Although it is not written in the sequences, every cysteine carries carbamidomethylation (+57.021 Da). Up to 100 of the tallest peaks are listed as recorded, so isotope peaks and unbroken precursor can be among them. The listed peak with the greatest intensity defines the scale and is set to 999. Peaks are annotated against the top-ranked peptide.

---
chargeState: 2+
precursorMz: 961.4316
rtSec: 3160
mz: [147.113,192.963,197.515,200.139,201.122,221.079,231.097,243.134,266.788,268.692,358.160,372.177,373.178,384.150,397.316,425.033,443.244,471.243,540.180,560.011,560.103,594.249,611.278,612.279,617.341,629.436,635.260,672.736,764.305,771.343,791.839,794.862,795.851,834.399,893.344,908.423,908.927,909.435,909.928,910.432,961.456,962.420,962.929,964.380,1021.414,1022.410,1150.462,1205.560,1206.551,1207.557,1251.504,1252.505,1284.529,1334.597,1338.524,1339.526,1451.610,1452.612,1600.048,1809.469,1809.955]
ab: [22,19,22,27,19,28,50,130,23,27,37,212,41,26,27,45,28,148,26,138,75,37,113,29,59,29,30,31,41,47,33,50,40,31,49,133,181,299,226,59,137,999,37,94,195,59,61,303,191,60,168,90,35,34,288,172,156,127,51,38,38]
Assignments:
147.11 → y1
635.26 → y6
764.31 → y7
893.34 → y8
964.38 → y9
1021.41 → y10
1150.46 → y11
1251.50 → y12
1338.52 → y13
1451.61 → y14
243.13 → b2
372.18 → b3
471.24 → b4
201.12 → int(LS)
231.10 → int(TE)
358.16 → int(EEV)
373.18 → b3 iso1
1022.41 → y10 iso1
1252.51 → y12 iso1
1339.53 → y13 iso1
1452.61 → y14 iso1
Call: LEEVLSTEGAEEN[Deamidated]GNSDK
Estimated confidence: 0.85
Alternatives: LEEVLSTEGAEENGN[Deamidated]SDK [0.10]
Localization is not certain.
Formula: C77H124N20O37; Calculated mass: 1920.8436 Da; Mass error: +2.6 ppm; Intensity explained: 36%; Backbone bonds with an ion: 12 of 17; Protein's organism: Homo sapiens; Measured neutral mass: 1920.849 Da; Order not fixed by the main ion series: L1-E2, N13-D17

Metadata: Sample species: Homo sapiens. Conditions of this sample: strain: NB4; material: cells; medium: RPMI-1640; method: label-free nanoLC-MS/MS, Q Exactive, Top10 HCD. Peptides were generated by digestion with trypsin. Fragmentation by HCD.